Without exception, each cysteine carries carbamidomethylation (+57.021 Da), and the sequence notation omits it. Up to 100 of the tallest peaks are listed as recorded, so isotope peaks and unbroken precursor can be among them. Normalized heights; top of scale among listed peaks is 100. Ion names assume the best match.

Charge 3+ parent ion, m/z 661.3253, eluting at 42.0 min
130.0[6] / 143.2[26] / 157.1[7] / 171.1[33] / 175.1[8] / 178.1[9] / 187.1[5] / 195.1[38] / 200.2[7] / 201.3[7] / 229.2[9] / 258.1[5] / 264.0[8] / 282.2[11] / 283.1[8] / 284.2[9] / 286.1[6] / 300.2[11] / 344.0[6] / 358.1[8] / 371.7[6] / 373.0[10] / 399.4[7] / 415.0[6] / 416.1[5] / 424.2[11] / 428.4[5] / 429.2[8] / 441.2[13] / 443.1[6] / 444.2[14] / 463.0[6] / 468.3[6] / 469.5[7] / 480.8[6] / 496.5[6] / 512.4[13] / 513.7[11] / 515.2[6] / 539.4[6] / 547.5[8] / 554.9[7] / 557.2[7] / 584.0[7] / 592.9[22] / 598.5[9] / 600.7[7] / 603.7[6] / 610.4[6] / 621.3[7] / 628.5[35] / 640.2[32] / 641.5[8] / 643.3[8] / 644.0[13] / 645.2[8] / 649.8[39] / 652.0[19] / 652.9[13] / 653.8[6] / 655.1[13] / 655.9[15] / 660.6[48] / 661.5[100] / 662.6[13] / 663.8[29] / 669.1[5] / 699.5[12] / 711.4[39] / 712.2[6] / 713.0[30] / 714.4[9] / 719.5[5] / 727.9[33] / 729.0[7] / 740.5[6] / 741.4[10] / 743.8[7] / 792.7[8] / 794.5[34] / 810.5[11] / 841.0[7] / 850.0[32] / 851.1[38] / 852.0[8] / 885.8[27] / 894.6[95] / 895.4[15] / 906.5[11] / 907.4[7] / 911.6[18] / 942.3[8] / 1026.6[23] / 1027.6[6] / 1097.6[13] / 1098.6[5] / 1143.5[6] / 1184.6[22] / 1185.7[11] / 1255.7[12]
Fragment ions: y(1) +R (175.1), y(3) +HE (441.2), y(4) +A (512.4), y(5) +Q (640.2), y(6) +A (711.4), y(7) +V (810.5), y(8) +T (911.6), y(9) +D (1026.6), y(10) +A (1097.6), y(11) +S (1184.6), y(11) 2+ (592.9), y(12) +A (1255.7), y(13) 2+ +A (663.8), y(15) 2+ +GA (727.9), y(16) 2+ +E (792.7), y(17) 2+ +D (850.0), y(18) 2+ +L (906.5), y(19) 2+ +A (942.3), b(2) +VA (171.1), b(3) +L (284.2), b(4) +D (399.4), y(1)-H2O (157.1), y(2)-H2O (286.1), y(3)-NH3 (424.2), a(2) (143.2), y(12) 2+ or y(19) 3+ (628.5), y(14) 2+ or a(8) (699.5), y(6) isotope (712.2), y(9) isotope (1027.6), y(10) isotope (1098.6), y(11) isotope (1185.7)
Assignment: VALDEGAAASADTVAQAHER
Confidence in the match: secure
Modifications: none; Molecular formula: C81H132N26O32; Monoisotopic mass: 1980.9501 Da; Matched intensity: 36%; Precursor neutral mass: 1980.954 Da; Order taken from the database: G6-A7, H18-E19

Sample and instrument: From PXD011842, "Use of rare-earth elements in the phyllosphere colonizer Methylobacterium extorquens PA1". The sample originates from Methylorubrum extorquens PA1. Sample details: strain: PA1; material: bacterial cells; setting: in planta (Arabidopsis thaliana phyllosphere). The digest was prepared with trypsin. The peptide ions were fragmented by HCD; the mass spectrometer was Orbitrap Fusion. Low-resolution MS/MS; allow 0.5 m/z on fragment masses.